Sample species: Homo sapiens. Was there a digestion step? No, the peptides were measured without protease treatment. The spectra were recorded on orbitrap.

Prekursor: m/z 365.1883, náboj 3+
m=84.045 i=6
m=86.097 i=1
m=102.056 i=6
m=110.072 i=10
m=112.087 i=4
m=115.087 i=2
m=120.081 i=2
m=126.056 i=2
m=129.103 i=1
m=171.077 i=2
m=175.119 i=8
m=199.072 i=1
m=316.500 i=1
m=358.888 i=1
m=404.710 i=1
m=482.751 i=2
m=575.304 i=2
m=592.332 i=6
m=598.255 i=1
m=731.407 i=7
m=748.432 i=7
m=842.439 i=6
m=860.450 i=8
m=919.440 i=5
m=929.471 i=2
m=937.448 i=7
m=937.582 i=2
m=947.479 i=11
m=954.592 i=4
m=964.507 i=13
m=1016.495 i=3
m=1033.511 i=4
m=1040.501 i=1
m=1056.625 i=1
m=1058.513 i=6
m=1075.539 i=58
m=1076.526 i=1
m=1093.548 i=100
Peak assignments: 175.119 (y1), 592.332 (y5), 748.432 (y6), 964.507 (y8), 919.440 (b8), 575.304 (y5-NH3), 731.407 (y6-NH3), 860.450 (y7-NH3), 947.479 (y8-NH3), 199.072 (b2-H2O), 598.255 (b6-H2O), 102.056 (a1), 1093.548 (parent), 84.045 (Imm-E-H2O), 112.087 (Imm-R-NH3), 120.081 (Imm-F)
Candidate: ESERGGFRR (99%)
Calculated monoisotopic mass: 1092.5425 Da | Cleavages seen: 4 of 8 | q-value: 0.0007 | Protein match: E3 ubiquitin-protein ligase RLIM (RLIM, Q9NVW2) | Position in protein: 357-365